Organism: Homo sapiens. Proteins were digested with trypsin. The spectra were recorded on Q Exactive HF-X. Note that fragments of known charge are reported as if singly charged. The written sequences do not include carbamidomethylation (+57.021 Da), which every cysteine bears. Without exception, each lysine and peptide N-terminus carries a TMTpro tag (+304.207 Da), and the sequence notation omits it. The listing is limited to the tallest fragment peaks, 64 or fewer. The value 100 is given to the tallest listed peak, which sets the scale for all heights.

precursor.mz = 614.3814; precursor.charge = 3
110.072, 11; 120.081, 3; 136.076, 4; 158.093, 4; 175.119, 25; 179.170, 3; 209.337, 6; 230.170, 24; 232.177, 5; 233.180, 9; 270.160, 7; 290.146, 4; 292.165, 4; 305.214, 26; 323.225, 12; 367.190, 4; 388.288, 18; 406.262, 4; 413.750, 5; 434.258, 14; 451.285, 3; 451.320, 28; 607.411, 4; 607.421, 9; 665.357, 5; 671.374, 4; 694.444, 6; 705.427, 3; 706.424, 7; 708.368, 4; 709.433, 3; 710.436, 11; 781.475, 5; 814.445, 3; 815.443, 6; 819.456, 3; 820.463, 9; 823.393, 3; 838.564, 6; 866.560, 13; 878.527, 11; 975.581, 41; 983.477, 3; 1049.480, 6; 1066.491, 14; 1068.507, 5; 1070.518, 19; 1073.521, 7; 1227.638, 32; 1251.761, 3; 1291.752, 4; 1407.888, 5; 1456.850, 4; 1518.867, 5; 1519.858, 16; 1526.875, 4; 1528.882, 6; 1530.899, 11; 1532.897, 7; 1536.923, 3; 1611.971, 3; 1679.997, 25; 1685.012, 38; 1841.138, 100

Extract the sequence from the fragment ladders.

The 3+ precursor at m/z 614.3814 corresponds to a neutral mass of 1840.122 Da.

The y series goes from the C-terminus, and its starting value is water plus a proton (19.018):
y1 451.320: +432.302 = K(+304.21)
y ion 607.411: +156.091 = a gap consistent with R, or G + V
y ion 694.444: +87.033 = S
y ion 781.475: +87.031 = S
y ion 878.527: +97.052 = P
y ion 975.581: +97.054 = P
y ion 1407.888: +432.307 = K(+304.21)
What remains between the final y ion and the whole peptide (MH+)? 433.24 = E with the terminal +304.21

Here is the b series, read from the N-terminus and starting from a proton (1.007):
b1 434.258: +433.251 = E with the terminal +304.21
b2 866.560: +432.302 = K(+304.21)
b ion 1291.752: +425.192 = residues left unassigned
Subtract the last b ion from the whole peptide (MH+, less water): 531.37 = a gap consistent with K(+304.21) + V

The complement of y 607.411 lies 57.03 from b 1291.752: G
The complement of y 451.320 lies 99.06 from b 1291.752: V

So the match is EKPPSSGVK, and its mass works out to 1840.124 Da.

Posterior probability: 99%
Peak identities: {"1841.138": "precursor", "975.581": "y7", "451.320": "y1", "305.214": "intact tag", "434.258": "b1", "866.560": "b2", "878.527": "y6", "838.564": "a2", "694.444": "y4", "781.475": "y5", "1407.888": "y8", "607.411": "y3", "406.262": "a1", "1291.752": "b7"}